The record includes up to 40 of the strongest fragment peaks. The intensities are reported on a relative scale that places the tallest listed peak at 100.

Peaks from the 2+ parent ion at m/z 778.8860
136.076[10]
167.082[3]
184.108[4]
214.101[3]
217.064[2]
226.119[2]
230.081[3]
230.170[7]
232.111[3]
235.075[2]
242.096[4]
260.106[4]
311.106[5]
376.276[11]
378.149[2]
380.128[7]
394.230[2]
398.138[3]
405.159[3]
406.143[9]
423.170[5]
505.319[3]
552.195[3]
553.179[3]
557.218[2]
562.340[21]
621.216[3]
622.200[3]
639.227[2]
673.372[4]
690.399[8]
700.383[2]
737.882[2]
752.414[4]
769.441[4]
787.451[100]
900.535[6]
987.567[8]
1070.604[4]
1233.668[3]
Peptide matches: {"QMYM[+15.9949]SLPQGEK[+229.1629]": 0.99}
Modified residues: oxidation on M4 and a TMT 6/10/11-plex tag on K11 | Formula: C64[13C]4H110N15[15N]O21S2 | Calculated monoisotopic mass: 1555.7577 Da | Precursor error: -0.2 ppm | Matched intensity: 89% | Observed mass: 1555.757 Da
Fragment assignments: y1+ 376.276, y2+ 505.319, y3+ 562.340, y4+ 690.399, y5+ 787.451, y5++ 394.230, y6+ 900.535, y7+ 987.567, b2+ 260.106, b3+ 423.170, y4-NH3+ 673.372, y5-H2O+ 769.441, y8-CH4SO+ 1070.604, y9-CH4SO+ 1233.668, b2-H2O+ 242.096, b3-H2O+ 405.159, b3-NH3+ 406.143, b4-H2O+ 552.195, b4-NH3+ 553.179, b5-H2O+ 639.227, a2+ 232.111, int M[+15.9949]S-H2O 217.064, int PQ 226.119, int M[+15.9949]S 235.075, int YM[+15.9949] 311.106, int YM[+15.9949]S-H2O 380.128, int YM[+15.9949]S 398.138, immonium Y 136.076, whole tag 230.170

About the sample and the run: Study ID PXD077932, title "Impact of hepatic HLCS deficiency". The sample material stems from Mus musculus. Experimental condition: run type: fraction series; material: liver; genotype: Hlcs floxed; time: 24 h fasted; tmt mix: eGFP-injected control and iCre-injected Hlcs liver knockout; fraction: 23. Proteolysis was carried out with trypsin. Which instrument and fragmentation? Orbitrap Fusion Lumos and HCD.